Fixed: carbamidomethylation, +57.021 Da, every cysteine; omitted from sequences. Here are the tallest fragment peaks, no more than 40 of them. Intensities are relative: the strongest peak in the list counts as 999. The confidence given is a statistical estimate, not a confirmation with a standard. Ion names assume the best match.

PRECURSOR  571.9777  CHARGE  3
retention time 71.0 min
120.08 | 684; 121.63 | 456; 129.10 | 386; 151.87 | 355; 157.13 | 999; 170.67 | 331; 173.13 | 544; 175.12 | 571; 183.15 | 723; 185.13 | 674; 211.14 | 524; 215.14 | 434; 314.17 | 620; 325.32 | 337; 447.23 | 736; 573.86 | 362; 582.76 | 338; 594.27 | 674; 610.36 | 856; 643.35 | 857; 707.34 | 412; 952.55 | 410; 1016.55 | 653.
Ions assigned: y1 (175.12), y4 (447.23), y5 (594.27), y6 (707.34), y9 (1016.55), b2 (185.13), b3 (314.17), y6-CH4SO (643.35), y9-CH4SO (952.55), a2 (157.13), int PI-CO (183.15), int PI (211.14)
Peptide: ALEAELAPIVIM[Oxidation]ASNR
Probability: 0.90
Theoretical neutral mass: 1712.9131 Da; Precursor mass error: -1.1 ppm; Matched intensity: 61%; Cleavages seen: 7 of 15; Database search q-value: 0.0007; Protein match: RuvB-like helicase (ASPBRDRAFT_193598, A0A1L9UTQ0); Neutral mass: 1712.911 Da; Order not fixed by the main ion series: A1-L2, A4-A7, P8-V10, A13-N15

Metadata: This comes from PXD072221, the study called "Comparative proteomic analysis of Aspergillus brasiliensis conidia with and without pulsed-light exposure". Organism(s): Aspergillus brasiliensis CBS 101740. Sample details: strain: CBS 101740; material: conidia; treatment: pulsed light; dose: 1.24 J/cm2. The digest was prepared with trypsin. Instrument of acquisition: Q Exactive HF.